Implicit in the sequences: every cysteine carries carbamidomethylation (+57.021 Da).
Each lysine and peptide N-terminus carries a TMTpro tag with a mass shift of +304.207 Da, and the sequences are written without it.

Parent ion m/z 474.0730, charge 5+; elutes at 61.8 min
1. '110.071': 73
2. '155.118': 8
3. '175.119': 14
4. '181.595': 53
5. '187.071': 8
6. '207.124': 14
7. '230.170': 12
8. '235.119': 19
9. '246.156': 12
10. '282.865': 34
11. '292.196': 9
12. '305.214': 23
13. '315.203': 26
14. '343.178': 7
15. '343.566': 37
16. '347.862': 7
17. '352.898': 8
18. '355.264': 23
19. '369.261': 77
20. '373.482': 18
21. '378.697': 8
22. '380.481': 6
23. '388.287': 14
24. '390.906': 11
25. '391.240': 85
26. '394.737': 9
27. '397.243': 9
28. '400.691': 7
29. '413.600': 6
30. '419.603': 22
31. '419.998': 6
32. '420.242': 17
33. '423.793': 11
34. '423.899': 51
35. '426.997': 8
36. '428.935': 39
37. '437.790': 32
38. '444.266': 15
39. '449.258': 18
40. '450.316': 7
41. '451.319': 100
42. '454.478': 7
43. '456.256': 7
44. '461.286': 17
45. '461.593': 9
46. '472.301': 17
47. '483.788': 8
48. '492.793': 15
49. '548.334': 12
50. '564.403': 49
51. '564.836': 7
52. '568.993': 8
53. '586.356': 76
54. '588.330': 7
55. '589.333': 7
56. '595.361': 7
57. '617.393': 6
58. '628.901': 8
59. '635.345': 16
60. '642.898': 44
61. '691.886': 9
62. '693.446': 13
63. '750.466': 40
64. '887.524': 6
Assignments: 110.07 (imm(H)); 187.07 (GE internal); 207.12 (PH-CO internal); 235.12 (PH internal); 292.20 (b2+++); 305.21 (cleaved tag); 347.86 (b3+++); 369.26 (b1++); 423.90 (b5+++); 437.79 (b2++); 444.27 (y5++); 451.32 (y1); 454.48 (precursor-H3PO4^5); 461.59 (b6+++); 472.30 (b3-H3PO4++); 483.79 (y6-H2O++); 492.79 (y6++); 564.40 (y2); 586.36 (b5-H3PO4++); 635.35 (b5++); 642.90 (b6-H3PO4++); 691.89 (b6++); 693.45 (y3); 750.47 (y4); 887.52 (y5)
Candidate peptides:
#1 KHS(ph)LDLPHGELK 0.99
Mods: phosphorylation on S3
Chemical formula: C85[13C]21H176N21[15N]6O30P
Calculated monoisotopic mass: 2365.3341 Da
Error: -2.3 ppm
Intensity explained: 54%
Bonds covered: 10 of 11
Source protein: Microtubule-associated serine/threonine-protein kinase 2 (Mast2, Q60592)
Protein's organism: Mus musculus
Observed mass: 2365.329 Da
Stretches of unproven order: L4-D5

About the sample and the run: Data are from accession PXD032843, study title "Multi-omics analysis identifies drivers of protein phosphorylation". The analysed material came from Mus musculus. Recorded for this sample: strain: Collaborative Cross strains (mixed in multiplex); material: heart; treatment: fasted 6 hours; extract: Fe-NTA phosphopeptide enrichment; multiplexed samples: male and female mice of 58 Collaborative Cross strains plus pooled reference. Proteins were subjected to digestion with trypsin. Fragmentation used: HCD.